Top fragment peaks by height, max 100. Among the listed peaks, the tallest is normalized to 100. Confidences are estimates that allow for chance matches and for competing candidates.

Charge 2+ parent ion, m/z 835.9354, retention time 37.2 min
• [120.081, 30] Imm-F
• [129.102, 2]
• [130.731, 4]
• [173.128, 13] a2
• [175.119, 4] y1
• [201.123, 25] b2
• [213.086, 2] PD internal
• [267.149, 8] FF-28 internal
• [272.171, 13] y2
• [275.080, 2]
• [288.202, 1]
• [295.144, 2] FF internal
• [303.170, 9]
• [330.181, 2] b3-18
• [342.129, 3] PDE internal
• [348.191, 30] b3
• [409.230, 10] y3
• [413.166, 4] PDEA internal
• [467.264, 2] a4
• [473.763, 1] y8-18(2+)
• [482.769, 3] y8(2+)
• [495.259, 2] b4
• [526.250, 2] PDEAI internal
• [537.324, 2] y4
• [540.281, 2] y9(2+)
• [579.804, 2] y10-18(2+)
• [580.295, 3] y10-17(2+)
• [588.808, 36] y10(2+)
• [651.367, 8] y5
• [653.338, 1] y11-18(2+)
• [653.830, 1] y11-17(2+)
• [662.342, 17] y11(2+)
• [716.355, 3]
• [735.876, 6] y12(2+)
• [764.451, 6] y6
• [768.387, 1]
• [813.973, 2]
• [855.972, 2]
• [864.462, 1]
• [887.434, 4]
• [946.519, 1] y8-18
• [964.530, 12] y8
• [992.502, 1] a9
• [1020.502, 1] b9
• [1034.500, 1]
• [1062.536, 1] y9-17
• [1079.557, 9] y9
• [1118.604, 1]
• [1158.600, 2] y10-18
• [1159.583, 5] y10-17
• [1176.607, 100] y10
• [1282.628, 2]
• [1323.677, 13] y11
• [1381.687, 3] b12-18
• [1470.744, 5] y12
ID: SLFFPDEAINKHPR, probability 99%
Modifications: none
Monoisotopic mass: 1669.8576 Da
Precursor mass error: -0.8 ppm
Explained intensity: 92%
Cleavages seen: 11 of 13
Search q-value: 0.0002
Protein's organism: Homo sapiens
Neutral mass: 1669.856 Da
Order not shown by the fragments: S1-L2, E7-A8

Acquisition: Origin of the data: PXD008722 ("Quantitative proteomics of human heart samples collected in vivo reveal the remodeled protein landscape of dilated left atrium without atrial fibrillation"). Sample species: Homo sapiens. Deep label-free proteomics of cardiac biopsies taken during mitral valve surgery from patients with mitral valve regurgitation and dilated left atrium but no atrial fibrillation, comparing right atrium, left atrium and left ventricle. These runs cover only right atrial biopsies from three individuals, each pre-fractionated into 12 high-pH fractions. The sample: material: right atrium biopsy; clinical group: mitral valve regurgitation; fraction: 12. The enzyme used for digestion was trypsin. The fragmentation method was HCD, and the measurements were made on Q Exactive.